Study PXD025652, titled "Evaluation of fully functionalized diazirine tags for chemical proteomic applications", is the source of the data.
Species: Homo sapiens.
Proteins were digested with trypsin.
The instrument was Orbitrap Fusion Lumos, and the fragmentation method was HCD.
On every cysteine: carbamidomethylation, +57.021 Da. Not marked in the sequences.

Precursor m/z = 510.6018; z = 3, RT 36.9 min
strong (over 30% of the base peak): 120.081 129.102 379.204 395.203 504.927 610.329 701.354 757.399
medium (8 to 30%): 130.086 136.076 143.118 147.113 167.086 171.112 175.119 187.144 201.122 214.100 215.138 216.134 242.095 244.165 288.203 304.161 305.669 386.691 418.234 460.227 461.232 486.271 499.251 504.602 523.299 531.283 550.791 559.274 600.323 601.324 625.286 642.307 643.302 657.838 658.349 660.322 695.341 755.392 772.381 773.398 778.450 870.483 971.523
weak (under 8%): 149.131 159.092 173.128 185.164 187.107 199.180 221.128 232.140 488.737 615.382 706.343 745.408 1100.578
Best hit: KSDVETIFSKYGR (prob. 0.99)
PTMs: none | Chemical formula: C68H108N18O22 | Calculated mass: 1528.7886 Da | Precursor mass error: -3.3 ppm | Explained intensity: 59% | Cleavages seen: 12 of 12 | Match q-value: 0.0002 | From protein: RNA-binding protein Raly (RALY, Q9UKM9) | Protein positions: 35-47 | Protein's organism: Homo sapiens
Identified fragments:
* 120.08 = immonium F
* 136.08 = immonium Y
* 175.12 = y1
* 187.14 = int. TI-28
* 215.14 = int. TI
* 216.13 = b2
* 232.14 = y2
* 305.67 = y5(2+)
* 379.20 = y6(2+)
* 395.20 = y3
* 486.27 = y8(2+)
* 504.60 = parent-18(3+)
* 504.93 = parent-17(3+)
* 523.30 = y4
* 550.79 = y9(2+)
* 559.27 = b5
* 600.32 = y10(2+)
* 610.33 = y5
* 642.31 = b6-18
* 657.84 = y11(2+)
* 660.32 = b6
* 701.35 = y12(2+)
* 745.41 = a7
* 755.39 = b7-18
* 757.40 = y6
* 773.40 = b7
* 870.48 = y7
* 971.52 = y8
* 1100.58 = y9